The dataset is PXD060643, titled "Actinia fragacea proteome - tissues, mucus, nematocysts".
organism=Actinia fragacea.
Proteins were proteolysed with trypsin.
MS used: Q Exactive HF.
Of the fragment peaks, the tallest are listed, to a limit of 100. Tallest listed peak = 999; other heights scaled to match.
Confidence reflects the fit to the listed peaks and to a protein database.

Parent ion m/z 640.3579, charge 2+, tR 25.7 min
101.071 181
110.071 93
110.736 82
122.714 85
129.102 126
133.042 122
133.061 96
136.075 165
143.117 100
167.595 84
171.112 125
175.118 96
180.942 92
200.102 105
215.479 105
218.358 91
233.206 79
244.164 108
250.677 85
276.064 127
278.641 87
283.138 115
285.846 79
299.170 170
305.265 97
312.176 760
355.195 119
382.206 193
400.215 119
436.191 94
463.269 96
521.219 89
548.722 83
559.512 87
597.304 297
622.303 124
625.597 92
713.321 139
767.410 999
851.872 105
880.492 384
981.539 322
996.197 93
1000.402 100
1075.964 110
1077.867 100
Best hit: VAQTIGIAVDHR (confidence 99%)
PTMs: none | Elemental formula: C55H94N18O17 | Theoretical neutral mass: 1278.7044 Da | Mass error: -2.5 ppm | Explained intensity: 55% | Bonds covered: 7 of 11 | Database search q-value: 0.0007 | Source protein: 60S ribosomal protein L13 (LOC116297837, A0A6P8I3C7) | Position in protein: 90-101
Interpreted peaks:
- imm. Q, 101.071
- imm. H, 110.071
- a2, 143.117
- b2, 171.112
- y1, 175.118
- int(AQ), 200.102
- b3, 299.170
- y2, 312.176
- b4-H2O, 382.206
- b4, 400.215
- y5, 597.304
- y7, 767.410
- y8, 880.492
- y9, 981.539